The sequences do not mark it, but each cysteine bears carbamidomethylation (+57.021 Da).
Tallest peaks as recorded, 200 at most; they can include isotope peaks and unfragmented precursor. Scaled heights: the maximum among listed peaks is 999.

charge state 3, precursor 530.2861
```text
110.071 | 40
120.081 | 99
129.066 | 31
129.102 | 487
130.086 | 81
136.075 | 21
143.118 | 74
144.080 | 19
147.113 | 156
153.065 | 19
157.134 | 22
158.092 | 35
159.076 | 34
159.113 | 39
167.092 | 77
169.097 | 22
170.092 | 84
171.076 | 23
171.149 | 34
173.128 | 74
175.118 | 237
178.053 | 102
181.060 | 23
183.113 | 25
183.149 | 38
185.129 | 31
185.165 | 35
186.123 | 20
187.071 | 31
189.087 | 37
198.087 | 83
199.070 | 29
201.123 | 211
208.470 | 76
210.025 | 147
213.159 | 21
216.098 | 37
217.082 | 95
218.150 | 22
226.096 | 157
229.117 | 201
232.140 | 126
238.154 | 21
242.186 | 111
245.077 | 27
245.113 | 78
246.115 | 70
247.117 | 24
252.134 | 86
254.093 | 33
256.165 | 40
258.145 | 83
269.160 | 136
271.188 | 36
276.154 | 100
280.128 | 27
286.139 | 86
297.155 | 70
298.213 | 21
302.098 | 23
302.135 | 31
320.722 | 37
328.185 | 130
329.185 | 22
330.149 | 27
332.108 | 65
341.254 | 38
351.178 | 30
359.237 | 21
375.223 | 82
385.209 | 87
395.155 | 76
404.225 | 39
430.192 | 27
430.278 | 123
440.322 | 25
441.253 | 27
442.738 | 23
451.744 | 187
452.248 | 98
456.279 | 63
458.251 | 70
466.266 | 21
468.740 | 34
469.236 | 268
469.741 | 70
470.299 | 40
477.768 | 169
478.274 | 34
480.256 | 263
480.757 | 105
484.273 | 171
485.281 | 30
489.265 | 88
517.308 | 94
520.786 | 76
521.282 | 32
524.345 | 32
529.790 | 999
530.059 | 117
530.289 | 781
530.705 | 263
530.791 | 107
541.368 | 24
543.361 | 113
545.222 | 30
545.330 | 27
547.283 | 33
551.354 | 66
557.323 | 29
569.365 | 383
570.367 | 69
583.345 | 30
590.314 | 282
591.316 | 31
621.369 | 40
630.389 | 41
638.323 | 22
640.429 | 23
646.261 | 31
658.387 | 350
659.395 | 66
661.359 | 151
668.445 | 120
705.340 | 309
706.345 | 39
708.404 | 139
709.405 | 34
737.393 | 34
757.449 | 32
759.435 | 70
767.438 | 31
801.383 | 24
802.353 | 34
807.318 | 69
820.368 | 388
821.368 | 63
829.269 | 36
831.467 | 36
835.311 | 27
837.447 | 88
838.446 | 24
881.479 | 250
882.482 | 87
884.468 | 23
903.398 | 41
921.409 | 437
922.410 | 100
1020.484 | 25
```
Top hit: LKVEVVTDDTNVEK (prob. 99%)
Chemical formula: C68H117N17O26 | Calculated mass: 1587.8356 Da | Precursor mass error: +0.6 ppm | Intensity explained: 34% | Bonds covered: 12 of 13 | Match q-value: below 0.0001
Annotation:
y1: 147.113
y2: 276.154
y3: 375.223
y4: 489.265
y5: 590.314
y6: 705.340
y7: 820.368
y8: 921.409
y9: 1020.484
b2: 242.186
b3: 341.254
b4: 470.299
b5: 569.365
y1-H2O: 129.102
y1-NH3: 130.086
y2-H2O: 258.145
y7-H2O: 802.353
y8-H2O: 903.398
b5-H2O: 551.354
a5: 541.368
precursor+++: 530.289
int. VEV: 328.185
int. TDD: 332.108
int. DTNV: 430.192
int. KVEV: 456.279
int. VEV isotope: 329.185
b5 isotope: 570.367
y5 isotope: 591.316
y6 isotope: 706.345
y7 isotope: 821.368
y8 isotope: 922.410
Probable second peptide in the scan: DGLVVVADDR (2+, m/z 529.78): y1 175.118, b3 286.139, b4 385.209, b5 484.273, b6 583.345

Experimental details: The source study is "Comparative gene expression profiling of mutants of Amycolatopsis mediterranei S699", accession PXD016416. Organism: Amycolatopsis mediterranei S699. Experimental condition: material: cells. Digestion: trypsin. The mass spectrometer used for acquisition was Q Exactive.